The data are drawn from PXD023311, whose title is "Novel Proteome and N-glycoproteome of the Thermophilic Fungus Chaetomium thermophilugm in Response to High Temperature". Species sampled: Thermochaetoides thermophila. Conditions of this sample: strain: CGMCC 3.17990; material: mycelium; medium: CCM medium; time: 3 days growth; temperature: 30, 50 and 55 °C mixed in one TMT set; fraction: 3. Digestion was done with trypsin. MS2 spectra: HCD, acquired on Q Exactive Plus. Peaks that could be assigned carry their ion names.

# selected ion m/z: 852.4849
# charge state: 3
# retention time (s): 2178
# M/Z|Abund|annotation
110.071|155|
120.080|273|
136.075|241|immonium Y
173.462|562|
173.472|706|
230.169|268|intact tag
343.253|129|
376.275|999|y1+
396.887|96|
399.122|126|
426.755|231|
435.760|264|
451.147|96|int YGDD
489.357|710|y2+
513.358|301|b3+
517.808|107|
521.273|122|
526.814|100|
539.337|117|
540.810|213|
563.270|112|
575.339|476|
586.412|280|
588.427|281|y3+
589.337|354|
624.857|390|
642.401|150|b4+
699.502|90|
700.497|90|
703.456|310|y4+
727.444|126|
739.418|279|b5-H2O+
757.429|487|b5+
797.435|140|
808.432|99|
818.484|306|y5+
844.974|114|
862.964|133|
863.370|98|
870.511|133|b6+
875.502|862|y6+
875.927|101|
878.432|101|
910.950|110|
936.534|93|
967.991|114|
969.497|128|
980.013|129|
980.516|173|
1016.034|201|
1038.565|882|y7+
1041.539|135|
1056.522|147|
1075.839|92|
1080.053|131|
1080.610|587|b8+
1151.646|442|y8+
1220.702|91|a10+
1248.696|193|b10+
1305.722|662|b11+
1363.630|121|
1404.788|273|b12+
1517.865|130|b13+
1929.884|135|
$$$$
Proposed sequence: (+229.16)-GILEDLN(-17.03)LPAGVIYGDDVLK(+229.16)
ID confidence: 0.75
Runners-up: none close
Precursor neutral mass: 2554.433 Da